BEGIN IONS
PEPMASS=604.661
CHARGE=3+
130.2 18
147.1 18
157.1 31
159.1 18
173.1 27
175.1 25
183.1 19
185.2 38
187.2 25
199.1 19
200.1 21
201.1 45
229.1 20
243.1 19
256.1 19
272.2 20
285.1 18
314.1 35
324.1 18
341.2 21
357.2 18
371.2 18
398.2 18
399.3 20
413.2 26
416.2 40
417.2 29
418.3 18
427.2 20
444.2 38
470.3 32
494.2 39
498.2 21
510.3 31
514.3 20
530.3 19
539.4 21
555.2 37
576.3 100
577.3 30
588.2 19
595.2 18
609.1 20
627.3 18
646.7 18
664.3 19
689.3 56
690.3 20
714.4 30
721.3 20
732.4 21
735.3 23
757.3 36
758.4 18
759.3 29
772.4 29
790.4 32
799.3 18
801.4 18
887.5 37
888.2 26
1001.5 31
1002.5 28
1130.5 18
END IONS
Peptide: IAEIVGVEGGPTIC(cam)GLAR
Assignment confidence: 99%
Other contenders: none found
Formula: C78H134N22O25S
Calculated monoisotopic mass: 1810.9611 Da
Matched intensity: 41%
Bond coverage: 11 of 17
Source protein: 2-isopropylmalate synthase (leuA, Q112U2)
Residues: 64-81
Residues whose order the peaks leave open: I1-A2, V5-V7, G15-A17
Peak labels:
m/z 576.3: y_5
m/z 689.3: y_6
m/z 416.2: y_4
m/z 444.2: y_8^2+
m/z 185.2: b_2
m/z 887.5: y_8
m/z 314.1: b_3
m/z 790.4: y_7
m/z 1001.5: y_10
m/z 157.1: a_2 or y_1-H2O
m/z 577.3: y_5 13C
m/z 772.4: y_7-H2O
m/z 175.1: y_1
m/z 341.2: y_3-H2O
m/z 229.1: y_2-NH3
m/z 427.2: b_4
m/z 399.3: y_4-NH3 or a_4
m/z 690.3: y_6 13C
m/z 664.3: b_7-H2O
m/z 398.2: y_4-H2O
m/z 1130.5: y_11

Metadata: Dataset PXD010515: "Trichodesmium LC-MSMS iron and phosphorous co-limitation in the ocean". The sample was taken from Trichodesmium erythraeum IMS101. Sample details: strain: IMS101. Cleavage enzyme: trypsin. MS/MS acquired on Orbitrap Fusion. The fragment scans are low resolution (about ±0.5 m/z).